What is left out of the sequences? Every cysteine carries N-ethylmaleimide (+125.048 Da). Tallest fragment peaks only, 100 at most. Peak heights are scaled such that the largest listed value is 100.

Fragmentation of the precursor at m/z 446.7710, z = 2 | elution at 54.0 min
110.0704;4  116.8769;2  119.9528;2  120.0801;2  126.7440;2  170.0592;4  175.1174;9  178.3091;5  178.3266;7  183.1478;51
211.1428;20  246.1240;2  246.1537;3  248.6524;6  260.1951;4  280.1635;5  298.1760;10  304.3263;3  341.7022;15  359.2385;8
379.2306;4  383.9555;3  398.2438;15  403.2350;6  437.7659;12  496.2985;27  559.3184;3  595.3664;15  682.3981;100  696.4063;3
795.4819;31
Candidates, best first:
* PLSVHLAR	very strong
Monoisotopic mass: 891.5290 Da; Mass error: -1.8 ppm; Bonds covered: 7 of 7; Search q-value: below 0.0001; Neutral mass: 891.527 Da; Peptide ends: one end was not made by the enzyme; Residues whose order the peaks leave open: none
Peak annotations: Imm-H = 110.07, y_1 = 175.12, a_2 = 183.15, b_2 = 211.14, y_2 = 246.15, y_4^2+ = 248.65, b_3-H2O = 280.16, b_3 = 298.18, y_6^2+ = 341.70, y_3 = 359.24, b_4-H2O = 379.23, y_7^2+ = 398.24, prec-H2O^2+ = 437.77, y_4 = 496.30, y_5 = 595.37, y_6 = 682.40, y_7 = 795.48

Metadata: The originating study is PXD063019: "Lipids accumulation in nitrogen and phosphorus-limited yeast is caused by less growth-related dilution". Species in the dataset: Yarrowia lipolytica and Rhodotorula toruloides. Conditions of this sample: strain: IFO0880; material: cells; method: label-free data-dependent acquisition, Orbitrap Fusion Lumos. Enzyme used for proteolysis: trypsin. Fragmentation technique: HCD.